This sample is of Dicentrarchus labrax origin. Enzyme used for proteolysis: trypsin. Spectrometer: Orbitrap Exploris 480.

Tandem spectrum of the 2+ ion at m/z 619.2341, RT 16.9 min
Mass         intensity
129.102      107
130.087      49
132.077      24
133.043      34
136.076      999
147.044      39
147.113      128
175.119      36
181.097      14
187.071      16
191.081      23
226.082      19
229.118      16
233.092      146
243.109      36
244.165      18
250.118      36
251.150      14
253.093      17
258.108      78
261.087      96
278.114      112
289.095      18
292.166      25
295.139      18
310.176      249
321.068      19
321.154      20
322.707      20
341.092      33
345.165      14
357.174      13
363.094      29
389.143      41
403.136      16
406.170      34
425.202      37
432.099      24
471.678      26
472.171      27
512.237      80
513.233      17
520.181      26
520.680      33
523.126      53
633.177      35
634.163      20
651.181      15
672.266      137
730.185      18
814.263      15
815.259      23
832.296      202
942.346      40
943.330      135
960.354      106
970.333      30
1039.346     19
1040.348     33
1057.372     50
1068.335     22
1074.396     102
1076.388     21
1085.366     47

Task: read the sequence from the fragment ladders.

The precursor at m/z 619.2341, charge 2+, has a neutral mass of 1236.454 Da.

From the C-terminus, the y series, with water plus one proton (19.018) as its origin:
y1 147.113: +128.095 = K
y2 310.176: +163.063 = Y
y3 425.202: +115.026 = D
y4 512.237: +87.035 = S
y5 672.266: +160.029 = C(+57.02)
y6 832.296: +160.030 = C(+57.02)
y7 960.354: +128.058 = Q
y8 1074.396: +114.042 = N
Between the last y ion and the whole peptide (MH+): 163.06 = Y

The b series is read from the N-terminus and starts from a proton (1.007):
b2 278.114: +277.107 = a gap, perhaps N + Y
b3 406.170: +128.056 = Q

This spectrum was matched to YNQC(+57.02)C(+57.02)SDYK, which has a computed mass of 1236.454 Da.

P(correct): 0.99
Fragment assignments: 129.10 = y1-H2O | 130.09 = y1-NH3 | 133.04 = immonium C(cam) | 136.08 = immonium Y | 147.11 = y1 | 243.11 = int. NQ | 250.12 = a2 | 261.09 = b2-NH3 | 278.11 = b2 | 289.10 = int. QC(+57.02) | 292.17 = y2-H2O | 310.18 = y2 | 321.07 = int. C(+57.02)C(+57.02) | 363.09 = int. C(+57.02)SD | 389.14 = b3-NH3 | 406.17 = b3 | 425.20 = y3 | 471.68 = y7-H2O(2+) | 472.17 = y7-NH3(2+) | 512.24 = y4 | 523.13 = int. C(+57.02)C(+57.02)SD | 672.27 = y5 | 832.30 = y6 | 942.35 = y7-H2O | 943.33 = y7-NH3 | 960.35 = y7 | 1057.37 = y8-NH3 | 1074.40 = y8